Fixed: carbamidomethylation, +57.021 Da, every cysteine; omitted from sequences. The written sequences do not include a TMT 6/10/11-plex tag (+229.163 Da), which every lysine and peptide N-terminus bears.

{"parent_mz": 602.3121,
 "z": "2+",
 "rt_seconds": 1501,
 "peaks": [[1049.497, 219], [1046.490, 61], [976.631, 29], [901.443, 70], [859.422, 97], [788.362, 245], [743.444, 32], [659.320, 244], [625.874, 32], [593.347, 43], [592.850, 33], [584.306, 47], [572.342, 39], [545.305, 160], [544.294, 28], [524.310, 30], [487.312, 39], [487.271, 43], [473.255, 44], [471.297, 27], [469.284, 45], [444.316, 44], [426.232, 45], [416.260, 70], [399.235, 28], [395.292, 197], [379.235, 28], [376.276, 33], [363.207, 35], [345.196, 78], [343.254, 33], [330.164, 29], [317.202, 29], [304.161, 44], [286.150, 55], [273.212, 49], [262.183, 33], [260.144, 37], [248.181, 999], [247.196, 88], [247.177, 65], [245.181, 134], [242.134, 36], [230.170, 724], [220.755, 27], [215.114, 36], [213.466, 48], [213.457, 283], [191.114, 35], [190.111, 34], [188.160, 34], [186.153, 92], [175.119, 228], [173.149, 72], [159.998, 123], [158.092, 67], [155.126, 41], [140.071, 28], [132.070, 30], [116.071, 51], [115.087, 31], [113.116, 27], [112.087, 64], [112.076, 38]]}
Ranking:
  DQADELAGR, probability 0.99
Modified residues: only the fixed ones; Chemical formula: C46[13C]4H83N14[15N]O19; Calculated monoisotopic mass: 1202.6094 Da; Precursor mass error: +0.2 ppm; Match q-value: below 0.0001; Measured neutral mass: 1202.610 Da; Stretches of unproven order: A7-G8
Fragment ions: [(175.12, "y1"), (416.26, "y4"), (545.31, "y5"), (859.42, "y8"), (345.20, "b1"), (473.26, "b2"), (544.29, "b3"), (659.32, "b4"), (788.36, "b5"), (901.44, "b6"), (158.09, "y1-NH3"), (215.11, "y2-NH3"), (286.15, "y3-NH3"), (399.24, "y4-NH3"), (317.20, "a1"), (112.09, "R-NH3 immonium"), (230.17, "tag ion")]

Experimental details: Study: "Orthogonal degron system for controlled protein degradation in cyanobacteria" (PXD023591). Source species: Synechococcus elongatus PCC 7942 = FACHB-805. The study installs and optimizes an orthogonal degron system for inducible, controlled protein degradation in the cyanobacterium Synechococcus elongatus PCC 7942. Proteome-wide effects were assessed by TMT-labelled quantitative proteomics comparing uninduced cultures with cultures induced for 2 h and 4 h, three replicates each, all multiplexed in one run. Experimental condition: strain: PCC 7942; method: TMT labelling, nanoLC-MS/MS Q Exactive HF-X, HCD DDA; mixed conditions: uninduced, 2 h induced, 4 h induced degron system (3 replicates each). The protease here was trypsin.